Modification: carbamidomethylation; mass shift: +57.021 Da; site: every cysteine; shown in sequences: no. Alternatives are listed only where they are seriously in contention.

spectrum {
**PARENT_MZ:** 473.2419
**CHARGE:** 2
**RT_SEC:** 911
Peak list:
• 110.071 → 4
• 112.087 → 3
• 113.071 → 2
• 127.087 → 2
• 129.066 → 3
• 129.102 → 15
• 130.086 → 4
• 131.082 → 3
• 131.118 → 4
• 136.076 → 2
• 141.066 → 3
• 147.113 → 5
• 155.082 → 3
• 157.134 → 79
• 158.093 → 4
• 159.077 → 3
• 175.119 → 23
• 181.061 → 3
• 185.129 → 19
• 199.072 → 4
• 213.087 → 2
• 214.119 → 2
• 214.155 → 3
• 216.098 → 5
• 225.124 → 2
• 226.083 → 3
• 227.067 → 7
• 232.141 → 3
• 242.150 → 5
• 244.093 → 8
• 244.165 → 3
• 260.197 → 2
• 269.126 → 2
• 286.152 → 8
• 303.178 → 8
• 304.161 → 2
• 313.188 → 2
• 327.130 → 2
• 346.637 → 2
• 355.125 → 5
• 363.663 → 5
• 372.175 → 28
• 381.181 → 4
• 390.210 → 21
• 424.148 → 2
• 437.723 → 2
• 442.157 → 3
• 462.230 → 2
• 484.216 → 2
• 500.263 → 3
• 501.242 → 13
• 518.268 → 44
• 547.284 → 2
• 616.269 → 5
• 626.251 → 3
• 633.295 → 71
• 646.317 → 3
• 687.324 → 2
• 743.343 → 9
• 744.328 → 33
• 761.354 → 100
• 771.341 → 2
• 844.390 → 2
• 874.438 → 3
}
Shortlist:
1. ALQDQSQR, 99%
Order not fixed by the main ion series: none
Peaks accounted for: 112.087 is immonium R-NH3; 157.134 is a2; 158.093 is y1-NH3; 175.119 is y1; 185.129 is b2; 214.155 is internal LQ-CO; 216.098 is internal QS; 242.150 is internal LQ; 244.093 is internal QD; 286.152 is y2-NH3; 303.178 is y2; 313.188 is b3; 372.175 is y6-H2O(2+); 381.181 is y6(2+); 390.210 is y3; 437.723 is y7(2+); 500.263 is y4-H2O; 501.242 is y4-NH3; 518.268 is y4; 616.269 is y5-NH3; 633.295 is y5; 743.343 is y6-H2O; 744.328 is y6-NH3; 761.354 is y6; 874.438 is y7

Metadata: The sample was sourced from Homo sapiens. Sample details: clinical group: histologically normal; time: adult; material: natural killer cells; extract: SDS-PAGE gel protein fractionation; method: gel fractionation, LTQ Orbitrap Elite; fraction: 13. Proteins were subjected to digestion with trypsin. Fragmentation was done with HCD.